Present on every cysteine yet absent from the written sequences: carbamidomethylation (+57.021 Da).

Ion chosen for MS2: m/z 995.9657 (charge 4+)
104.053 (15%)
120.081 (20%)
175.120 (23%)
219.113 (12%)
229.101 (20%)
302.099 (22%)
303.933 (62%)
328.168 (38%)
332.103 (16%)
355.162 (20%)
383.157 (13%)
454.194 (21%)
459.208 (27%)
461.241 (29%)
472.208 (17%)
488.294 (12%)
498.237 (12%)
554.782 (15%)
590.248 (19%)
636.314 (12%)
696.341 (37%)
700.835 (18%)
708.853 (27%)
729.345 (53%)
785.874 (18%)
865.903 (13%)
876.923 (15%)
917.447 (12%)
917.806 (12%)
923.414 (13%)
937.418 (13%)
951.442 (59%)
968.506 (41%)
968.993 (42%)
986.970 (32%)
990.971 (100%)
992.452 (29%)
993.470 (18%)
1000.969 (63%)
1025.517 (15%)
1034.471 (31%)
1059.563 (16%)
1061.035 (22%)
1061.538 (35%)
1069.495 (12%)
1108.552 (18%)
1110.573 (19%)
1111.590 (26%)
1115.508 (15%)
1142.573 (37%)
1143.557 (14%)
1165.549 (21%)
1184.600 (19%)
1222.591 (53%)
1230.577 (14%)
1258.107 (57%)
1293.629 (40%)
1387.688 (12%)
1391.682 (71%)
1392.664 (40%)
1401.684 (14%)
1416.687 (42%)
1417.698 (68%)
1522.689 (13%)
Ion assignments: 990.97 [y17++], 1391.68 [y12], 1000.97 [b19++], 951.44 [b18++], 729.35 [b14++], 328.17 [internal-VPM], 696.34 [y12++], 1034.47 [y9], 992.45 [b19-NH3++], 459.21 [internal-PMVM], 175.12 [y1], 120.08 [immonium F], 590.25 [internal-PMVMM], 1108.55 [b11], 700.84 [b13++], 332.10 [internal-CNG], 554.78 [b11++], 876.92 [y15++], 104.05 [immonium M], 865.90 [b16++], 488.29 [y4], 219.11 [b2], 498.24 [b10++], 636.31 [b12++]
Peptide call: AFITHSGSHGIYEGICNGVPMVMMPLFGDQMDNAKR
Estimated confidence: highly likely, 90%
Formula: C172H266N48O51S5
Matched intensity: 41%
Measured neutral mass: 3979.834 Da
Order not fixed by the main ion series: A1-F2, I3-G10, I15-C16, N17-G18, P20-M21, V22-M24, P25-F27, G28-D32, N33-K35

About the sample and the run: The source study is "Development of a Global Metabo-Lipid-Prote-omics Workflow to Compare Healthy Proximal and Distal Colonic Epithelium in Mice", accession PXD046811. Sample from Mus musculus. Experimental condition: genotype: wild type; health: healthy. The digestion used trypsin. Instrument: Q Exactive HF-X, HCD.